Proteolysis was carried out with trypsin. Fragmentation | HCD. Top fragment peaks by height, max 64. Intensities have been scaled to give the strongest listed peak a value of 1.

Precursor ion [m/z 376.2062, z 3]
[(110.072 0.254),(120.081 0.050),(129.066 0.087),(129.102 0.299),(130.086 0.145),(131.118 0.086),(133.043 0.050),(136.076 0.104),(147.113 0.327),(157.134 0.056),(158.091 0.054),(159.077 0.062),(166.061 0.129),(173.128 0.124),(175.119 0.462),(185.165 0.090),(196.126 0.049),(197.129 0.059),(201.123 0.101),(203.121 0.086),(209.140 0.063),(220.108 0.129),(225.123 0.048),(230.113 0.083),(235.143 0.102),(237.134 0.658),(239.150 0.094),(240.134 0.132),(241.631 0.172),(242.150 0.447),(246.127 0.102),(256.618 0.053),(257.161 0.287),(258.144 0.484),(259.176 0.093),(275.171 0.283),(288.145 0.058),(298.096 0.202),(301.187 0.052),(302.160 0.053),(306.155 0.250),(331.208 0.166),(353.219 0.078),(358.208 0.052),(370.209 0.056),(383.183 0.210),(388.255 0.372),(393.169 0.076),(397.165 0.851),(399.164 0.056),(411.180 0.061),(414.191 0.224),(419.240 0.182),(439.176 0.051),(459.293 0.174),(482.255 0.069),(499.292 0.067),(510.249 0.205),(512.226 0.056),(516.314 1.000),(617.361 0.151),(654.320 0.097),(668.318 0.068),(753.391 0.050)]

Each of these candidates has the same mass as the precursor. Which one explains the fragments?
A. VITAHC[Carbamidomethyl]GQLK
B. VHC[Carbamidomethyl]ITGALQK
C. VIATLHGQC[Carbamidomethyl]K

Candidate B, VHC[Carbamidomethyl]ITGALQK.

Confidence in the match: very strong
Matched peaks:
* 110.072 = imm(H)
* 129.066 = int(GA)
* 129.102 = y1-H2O+
* 130.086 = y1-NH3+
* 133.043 = imm(C(cam))
* 147.113 = y1+
* 159.077 = int(TG)
* 209.140 = a2+
* 230.113 = int(TGA)
* 237.134 = b2+
* 242.150 = int(LQ)
* 257.161 = y2-H2O+
* 258.144 = y2-NH3+
* 275.171 = y2+
* 298.096 = int(HC[Carbamidomethyl])
* 306.155 = b5++
* 370.209 = int(GALQ)
* 388.255 = y3+
* 397.165 = b3+
* 411.180 = int(HC[Carbamidomethyl]I)
* 459.293 = y4+
* 482.255 = a4+
* 499.292 = y5-NH3+
* 510.249 = b4+
* 512.226 = int(HC[Carbamidomethyl]IT)
* 516.314 = y5+
* 617.361 = y6+
* 668.318 = b6+